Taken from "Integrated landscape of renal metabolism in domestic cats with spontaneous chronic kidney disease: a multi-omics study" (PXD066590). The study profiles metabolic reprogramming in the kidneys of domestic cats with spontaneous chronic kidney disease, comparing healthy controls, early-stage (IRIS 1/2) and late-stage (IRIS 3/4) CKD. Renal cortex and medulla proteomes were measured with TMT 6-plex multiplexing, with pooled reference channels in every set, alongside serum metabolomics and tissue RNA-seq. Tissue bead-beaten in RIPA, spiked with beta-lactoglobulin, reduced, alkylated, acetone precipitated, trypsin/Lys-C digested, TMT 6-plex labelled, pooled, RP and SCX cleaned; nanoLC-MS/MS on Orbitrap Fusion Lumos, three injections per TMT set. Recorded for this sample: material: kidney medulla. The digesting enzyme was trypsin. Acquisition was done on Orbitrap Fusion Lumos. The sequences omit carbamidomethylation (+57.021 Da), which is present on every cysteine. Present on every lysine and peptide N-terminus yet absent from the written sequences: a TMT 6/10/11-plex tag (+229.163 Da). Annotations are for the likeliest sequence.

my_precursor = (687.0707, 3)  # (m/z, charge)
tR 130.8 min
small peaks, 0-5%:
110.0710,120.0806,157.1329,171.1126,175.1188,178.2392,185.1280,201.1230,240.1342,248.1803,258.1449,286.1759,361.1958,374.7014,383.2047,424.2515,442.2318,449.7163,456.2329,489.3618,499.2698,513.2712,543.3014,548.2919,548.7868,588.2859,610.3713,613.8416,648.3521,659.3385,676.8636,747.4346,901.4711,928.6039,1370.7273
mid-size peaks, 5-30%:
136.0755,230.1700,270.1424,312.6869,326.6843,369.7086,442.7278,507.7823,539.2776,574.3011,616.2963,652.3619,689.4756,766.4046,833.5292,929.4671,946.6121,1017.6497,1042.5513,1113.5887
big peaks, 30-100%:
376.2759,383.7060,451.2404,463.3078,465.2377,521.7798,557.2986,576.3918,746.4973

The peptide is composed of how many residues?
Length: 15 residues.

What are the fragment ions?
{"immonium H": 110.0710, "immonium Y": 136.0755, "internal-LA-CO": 157.1329, "internal-GI": 171.1126, "internal-LA": 185.1280, "internal-LS": 201.1230, "intact tag": 230.1700, "internal-LSG-H2O": 240.1342, "internal-LSG": 258.1449, "b3++": 270.1424, "b4++": 326.6843, "b5-H2O++": 374.7014, "y1": 376.2759, "b5++": 383.7060, "b2": 424.2515, "b6-H2O++": 456.2329, "y2": 463.3078, "b6++": 465.2377, "b7-NH3++": 513.2712, "b7++": 521.7798, "b3": 539.2776, "b8-H2O++": 548.2919, "b8-NH3++": 548.7868, "b8++": 557.2986, "y3": 576.3918, "b9++": 613.8416, "b10-H2O++": 648.3521, "b4": 652.3619, "b11-H2O++": 676.8636, "y4": 689.4756, "y5": 746.4973, "b5": 766.4046, "y6": 833.5292, "a6": 901.4711, "y7-H2O": 928.6039, "b6": 929.4671, "y7": 946.6121, "y8": 1017.6497, "b7": 1042.5513, "b8": 1113.5887, "b11": 1370.7273}

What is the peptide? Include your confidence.
GHDINYLALSGILSK
Estimated confidence: high

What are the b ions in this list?
b2, b3, b4, b5, b6, b7, b8, b9 and b11.

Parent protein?
Alpha-methylacyl-CoA racemase (SLC45A2, A0ABI7Y157), residues 121 to 135.

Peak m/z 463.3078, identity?
Peak at m/z 463.3078, assigned y2: the last 2 residues (SK), charge 1+.

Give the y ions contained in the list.
y1, y2, y3, y4, y5, y6, y7 and y8.